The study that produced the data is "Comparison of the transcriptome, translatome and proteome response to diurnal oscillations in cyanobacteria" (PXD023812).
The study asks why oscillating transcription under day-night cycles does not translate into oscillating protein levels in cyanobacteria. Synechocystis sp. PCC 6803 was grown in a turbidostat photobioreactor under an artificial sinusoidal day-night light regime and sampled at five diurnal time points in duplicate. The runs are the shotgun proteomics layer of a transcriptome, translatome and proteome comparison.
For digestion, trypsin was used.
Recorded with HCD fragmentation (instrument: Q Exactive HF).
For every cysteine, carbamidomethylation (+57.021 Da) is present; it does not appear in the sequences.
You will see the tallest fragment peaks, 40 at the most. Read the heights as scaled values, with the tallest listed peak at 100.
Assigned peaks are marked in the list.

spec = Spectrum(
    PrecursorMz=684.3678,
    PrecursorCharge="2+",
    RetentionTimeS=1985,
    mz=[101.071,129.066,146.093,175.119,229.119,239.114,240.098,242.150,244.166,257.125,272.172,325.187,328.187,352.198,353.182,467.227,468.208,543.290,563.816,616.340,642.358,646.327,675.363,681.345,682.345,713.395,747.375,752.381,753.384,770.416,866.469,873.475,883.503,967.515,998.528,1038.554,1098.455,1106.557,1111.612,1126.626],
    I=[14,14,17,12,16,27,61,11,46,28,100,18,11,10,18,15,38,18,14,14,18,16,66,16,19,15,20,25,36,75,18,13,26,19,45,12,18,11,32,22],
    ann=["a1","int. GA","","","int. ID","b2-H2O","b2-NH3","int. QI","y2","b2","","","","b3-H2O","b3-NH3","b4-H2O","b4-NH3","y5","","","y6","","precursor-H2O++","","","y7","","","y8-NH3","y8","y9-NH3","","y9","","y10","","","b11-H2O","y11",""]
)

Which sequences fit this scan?
QQIDLGAVNNAPK, very strong, 99%

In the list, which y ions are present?
y2, y5, y6, y7, y8, y9, y10 and y11.

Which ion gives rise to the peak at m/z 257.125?
The signal at m/z 257.125 is annotated b2: the first 2 residues (QQ), charge 1+.